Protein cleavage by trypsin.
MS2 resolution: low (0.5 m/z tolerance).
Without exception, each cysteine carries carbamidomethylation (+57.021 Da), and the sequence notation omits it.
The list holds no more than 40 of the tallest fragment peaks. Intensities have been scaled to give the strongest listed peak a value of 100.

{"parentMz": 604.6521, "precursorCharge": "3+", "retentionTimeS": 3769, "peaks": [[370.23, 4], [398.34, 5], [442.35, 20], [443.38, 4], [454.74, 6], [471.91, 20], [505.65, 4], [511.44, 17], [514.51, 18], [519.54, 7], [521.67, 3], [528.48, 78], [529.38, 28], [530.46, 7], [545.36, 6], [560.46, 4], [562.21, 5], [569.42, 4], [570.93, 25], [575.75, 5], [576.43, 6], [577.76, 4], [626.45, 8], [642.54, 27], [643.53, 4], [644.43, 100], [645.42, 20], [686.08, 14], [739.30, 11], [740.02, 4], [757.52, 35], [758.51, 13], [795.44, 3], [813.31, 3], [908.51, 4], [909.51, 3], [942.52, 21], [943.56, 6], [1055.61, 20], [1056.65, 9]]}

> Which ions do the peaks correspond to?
[(442.35, "y4"), (443.38, "y4 isotope"), (471.91, "b9^2+"), (511.44, "y5-H2O"), (528.48, "b10^2+"), (529.38, "y5"), (530.46, "y5 isotope"), (545.36, "b4"), (642.54, "b12^2+ or b5"), (644.43, "y6"), (645.42, "y6 isotope"), (686.08, "b13^2+"), (757.52, "y7"), (758.51, "y7 isotope"), (795.44, "b8-H2O"), (942.52, "b9"), (943.56, "b9 isotope"), (1055.61, "b10")]

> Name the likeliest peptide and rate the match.
1. LFHFPGGGELIDSPGIR | 0.99

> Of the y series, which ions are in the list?
y4, y5, y6 and y7.

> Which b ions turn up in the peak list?
b4, b9, b10 and b13.

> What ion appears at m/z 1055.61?
m/z 1055.61 is due to b10, that is, the first 10 residues (LFHFPGGGEL), charge 1+.